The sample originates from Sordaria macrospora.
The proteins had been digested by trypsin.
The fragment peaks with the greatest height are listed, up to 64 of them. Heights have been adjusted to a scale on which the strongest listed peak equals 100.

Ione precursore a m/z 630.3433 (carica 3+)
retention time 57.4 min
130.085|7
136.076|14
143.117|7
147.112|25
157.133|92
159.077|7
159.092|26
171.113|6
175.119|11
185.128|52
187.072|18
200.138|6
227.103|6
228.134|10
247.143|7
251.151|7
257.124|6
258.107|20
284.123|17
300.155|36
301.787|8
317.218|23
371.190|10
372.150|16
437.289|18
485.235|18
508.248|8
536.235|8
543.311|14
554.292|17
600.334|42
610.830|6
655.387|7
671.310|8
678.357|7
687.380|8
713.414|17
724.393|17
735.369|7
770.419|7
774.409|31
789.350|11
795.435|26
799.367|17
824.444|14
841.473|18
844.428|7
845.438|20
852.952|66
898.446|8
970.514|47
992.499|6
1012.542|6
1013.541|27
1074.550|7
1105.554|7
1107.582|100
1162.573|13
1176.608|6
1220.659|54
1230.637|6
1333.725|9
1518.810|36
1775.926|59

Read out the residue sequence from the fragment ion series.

The precursor, m/z 630.3433 with charge state 3+, has neutral mass 1888.008 Da.

y series, read from the C-terminus, starting from water plus a proton (19.018):
y1 147.112: +128.094 = K
y3 317.218: +170.106 = a gap consistent with A + V, or G + L/I
y5 543.311: +226.093 = a gap consistent with E + P
y6 600.334: +57.023 = G
y7 713.414: +113.080 = L/I
y8 841.473: +128.059 = Q
y9 970.514: +129.041 = E
y10 1107.582: +137.068 = H
y11 1220.659: +113.077 = L/I
y12 1333.725: +113.066 = L/I
y14 1518.810: +185.085 = a gap consistent with A + N, or G + Q
y 1775.926: +257.116 = a gap consistent with A + W, or E + Q
MH+ minus the last y ion: 113.09 = L/I

b series, N-terminal residue first, counted from a proton (1.007):
b2 185.128: +184.121 = a gap consistent with A + L/I
b3 300.155: +115.027 = D
b4 371.190: +71.035 = A
b 1176.608: +805.418 = a gap of unknown composition

Joining the ladders at b 185.128 and y 1775.926: 71.03 = A

Putting the steps together: LADA[185.085]LLHEQLG[226.093][170.106]K. This is not a full sequence. Each L may be isoleucine.

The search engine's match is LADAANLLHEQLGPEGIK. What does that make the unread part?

185.085: AN, 185.080 by calculation
226.093: PE, 226.095 by calculation
170.106: GI, 170.106 by calculation
Its calculated mass is 1888.005 Da, and the precursor gives 1888.008.

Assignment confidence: confident, 99%
Fragment ions: 130.085 (y1-NH3), 143.117 (int. LG-CO), 147.112 (y1), 157.133 (a2), 159.077 (int. AD-CO), 171.113 (int. LG), 185.128 (b2), 187.072 (int. AD), 200.138 (int. NL-CO), 227.103 (int. PE), 228.134 (int. NL), 251.151 (int. LH), 257.124 (int. AAN), 258.107 (int. EQ), 284.123 (int. GPE), 300.155 (b3), 317.218 (y3), 371.190 (b4), 372.150 (int. DAAN), 508.248 (int. LHEQ), 543.311 (y5), 554.292 (y10 2+), 600.334 (y6), 610.830 (y11 2+), 713.414 (y7), 724.393 (y13 2+), 795.435 (y15 2+), 824.444 (y8-NH3), 841.473 (y8), 844.428 (y16-NH3 2+), 852.952 (y16 2+), 970.514 (y9), 1107.582 (y10), 1176.608 (b11), 1220.659 (y11), 1333.725 (y12), 1518.810 (y14), 1775.926 (y17)